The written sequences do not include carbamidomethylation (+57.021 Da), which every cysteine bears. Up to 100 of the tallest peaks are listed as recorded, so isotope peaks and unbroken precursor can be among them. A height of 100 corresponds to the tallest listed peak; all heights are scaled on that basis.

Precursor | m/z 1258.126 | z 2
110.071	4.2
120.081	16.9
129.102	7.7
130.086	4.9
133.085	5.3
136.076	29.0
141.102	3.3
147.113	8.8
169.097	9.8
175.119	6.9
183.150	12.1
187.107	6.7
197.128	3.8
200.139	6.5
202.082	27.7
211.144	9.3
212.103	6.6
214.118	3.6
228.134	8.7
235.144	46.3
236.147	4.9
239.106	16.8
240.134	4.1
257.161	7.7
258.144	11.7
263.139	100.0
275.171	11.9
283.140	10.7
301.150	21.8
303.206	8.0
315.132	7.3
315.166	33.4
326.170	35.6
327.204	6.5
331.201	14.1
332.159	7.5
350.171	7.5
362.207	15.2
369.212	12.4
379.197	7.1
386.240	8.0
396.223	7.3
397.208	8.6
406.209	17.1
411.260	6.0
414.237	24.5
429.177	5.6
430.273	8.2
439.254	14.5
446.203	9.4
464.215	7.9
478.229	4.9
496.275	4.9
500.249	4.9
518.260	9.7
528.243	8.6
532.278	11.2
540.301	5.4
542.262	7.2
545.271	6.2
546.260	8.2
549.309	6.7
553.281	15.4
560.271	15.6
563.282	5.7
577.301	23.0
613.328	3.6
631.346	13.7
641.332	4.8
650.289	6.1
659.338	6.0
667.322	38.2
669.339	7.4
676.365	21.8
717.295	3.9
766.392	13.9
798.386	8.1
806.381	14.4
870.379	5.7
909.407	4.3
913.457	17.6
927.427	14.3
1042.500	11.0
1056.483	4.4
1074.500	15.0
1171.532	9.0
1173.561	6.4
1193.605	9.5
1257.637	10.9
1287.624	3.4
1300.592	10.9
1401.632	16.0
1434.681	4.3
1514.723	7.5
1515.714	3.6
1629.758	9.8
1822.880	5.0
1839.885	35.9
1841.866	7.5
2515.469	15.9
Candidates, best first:
#1 VYVSNLPLDLTEEEFVNFMQK	99%
Modified residues: none
Explained intensity: 65%
Order not shown by the fragments: V1-Y2, S4-N5, P7-L8
Ions assigned:
147.113 → y1
275.171 → y2
406.209 → y3
553.281 → y4
667.322 → y5
766.392 → y6
913.457 → y7
1042.500 → y8
1171.532 → y9
1300.592 → y10
1401.632 → y11
1514.723 → y12
1629.758 → y13
1839.885 → y15
263.139 → b2
362.207 → b3
563.282 → b5
676.365 → b6
129.102 → y1-H2O
130.086 → y1-NH3
257.161 → y2-H2O
258.144 → y2-NH3
650.289 → y5-NH3
545.271 → b5-H2O
546.260 → b5-NH3
659.338 → b6-NH3
235.144 → a2
169.097 → internal VS-H2O
183.150 → internal LP-CO
187.107 → internal VS
200.139 → internal NL-CO
202.082 → internal SN
211.144 → internal LP
214.118 → internal VN
228.134 → internal NL
283.140 → internal VSN-H2O
301.150 → internal VSN
315.166 → internal SNL
326.170 → internal PLD
332.159 → internal YVS-H2O
350.171 → internal YVS
414.237 → internal VSNL
439.254 → internal LPLD
464.215 → internal YVSN
540.301 → internal PLDLT
120.081 → imm F
136.076 → imm Y
236.147 → a2+i
1515.714 → y12+i

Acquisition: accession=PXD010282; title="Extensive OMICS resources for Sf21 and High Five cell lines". Organisms in this study: Spodoptera frugiperda and Trichoplusia ni. Sample details: strain: Sf21; material: cells; extract: tryptic peptides, high pH reversed-phase prefractionated; method: MaxQuant Andromeda peak list, HCD FTMS. Cleavage enzyme: trypsin. Fragment peaks have been charge-reduced to 1+ wherever their charge could be determined.